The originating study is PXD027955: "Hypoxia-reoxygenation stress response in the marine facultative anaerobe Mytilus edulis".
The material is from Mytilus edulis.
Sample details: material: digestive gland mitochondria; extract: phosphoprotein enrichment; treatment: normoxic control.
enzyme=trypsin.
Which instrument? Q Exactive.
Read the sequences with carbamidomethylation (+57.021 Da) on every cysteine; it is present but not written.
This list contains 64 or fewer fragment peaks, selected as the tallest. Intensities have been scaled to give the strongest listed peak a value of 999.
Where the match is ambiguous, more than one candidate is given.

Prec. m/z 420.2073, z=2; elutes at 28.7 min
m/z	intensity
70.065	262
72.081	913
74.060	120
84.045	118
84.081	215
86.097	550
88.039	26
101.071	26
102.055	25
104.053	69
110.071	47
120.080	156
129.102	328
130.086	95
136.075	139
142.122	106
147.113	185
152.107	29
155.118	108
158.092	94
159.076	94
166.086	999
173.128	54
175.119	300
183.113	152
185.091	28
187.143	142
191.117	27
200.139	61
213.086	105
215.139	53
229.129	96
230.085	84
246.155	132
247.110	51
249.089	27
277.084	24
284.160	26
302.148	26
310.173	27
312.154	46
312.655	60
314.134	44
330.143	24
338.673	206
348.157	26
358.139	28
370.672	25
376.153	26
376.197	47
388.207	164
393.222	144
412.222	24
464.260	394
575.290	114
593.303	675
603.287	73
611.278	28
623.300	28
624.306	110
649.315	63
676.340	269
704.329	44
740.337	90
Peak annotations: 72.08 is immonium V | 84.05 is immonium E-H2O | 102.06 is immonium E | 104.05 is immonium M | 120.08 is immonium F | 158.09 is y1-NH3 | 175.12 is y1 | 183.11 is b2-CH4SO | 229.13 is y2-NH3 | 246.16 is y2 | 247.11 is b2 | 312.15 is b3-CH4SO | 338.67 is y6-CH4SO 2+ | 348.16 is a3 | 358.14 is b3-H2O | 370.67 is y6 2+ | 376.15 is b3 | 376.20 is y3-NH3 | 388.21 is precursor-CH4SO 2+ | 393.22 is y3 | 464.26 is y4 | 575.29 is y5-H2O | 593.30 is y5 | 676.34 is y6-CH4SO | 740.34 is y6
Assignment: VM[Oxidation]EAFAR
ID confidence: very high
Modifications: oxidation on M2
Bond coverage: 6 of 6
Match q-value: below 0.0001
Measured neutral mass: 838.400 Da